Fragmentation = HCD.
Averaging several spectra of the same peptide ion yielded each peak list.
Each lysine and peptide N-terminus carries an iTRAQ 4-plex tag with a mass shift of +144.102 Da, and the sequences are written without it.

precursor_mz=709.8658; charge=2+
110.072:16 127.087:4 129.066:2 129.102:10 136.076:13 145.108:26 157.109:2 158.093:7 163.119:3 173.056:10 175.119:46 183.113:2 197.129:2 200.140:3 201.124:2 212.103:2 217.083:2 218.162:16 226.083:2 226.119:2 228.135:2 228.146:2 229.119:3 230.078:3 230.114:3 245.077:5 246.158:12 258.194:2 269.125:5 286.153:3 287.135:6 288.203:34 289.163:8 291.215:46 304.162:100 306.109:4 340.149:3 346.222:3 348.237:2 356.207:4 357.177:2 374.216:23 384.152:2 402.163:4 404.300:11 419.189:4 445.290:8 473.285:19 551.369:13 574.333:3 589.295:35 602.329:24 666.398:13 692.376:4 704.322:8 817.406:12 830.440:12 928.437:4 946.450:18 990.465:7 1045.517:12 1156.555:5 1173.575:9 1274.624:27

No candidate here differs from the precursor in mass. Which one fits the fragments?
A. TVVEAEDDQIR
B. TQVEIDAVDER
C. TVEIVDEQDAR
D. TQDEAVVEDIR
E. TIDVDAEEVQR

Option B. For the b and y ions, the match counts are 4 for A, 14 for B, 3 for C, 6 for D and 3 for E.

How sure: 99%
Annotated peaks: 175.119 y1; 304.162 y2; 419.189 y3; 589.295 y5; 704.322 y6; 817.406 y7; 946.450 y8; 1045.517 y9; 1173.575 y10; 246.158 b1; 374.216 b2; 473.285 b3; 602.329 b4; 830.440 b6; 157.109 y1-H2O; 158.093 y1-NH3; 286.153 y2-H2O; 287.135 y2-NH3; 402.163 y3-NH3; 928.437 y8-H2O; 1156.555 y10-NH3; 356.207 b2-H2O; 218.162 a1; 346.222 a2; 445.290 a3; 574.333 a4; 200.140 int(QV-CO); 201.124 int(VE-CO); 217.083 int(DE-CO); 228.135 int(QV); 229.119 int(VE); 245.077 int(DE); 357.177 int(QVE); 145.108 tag ion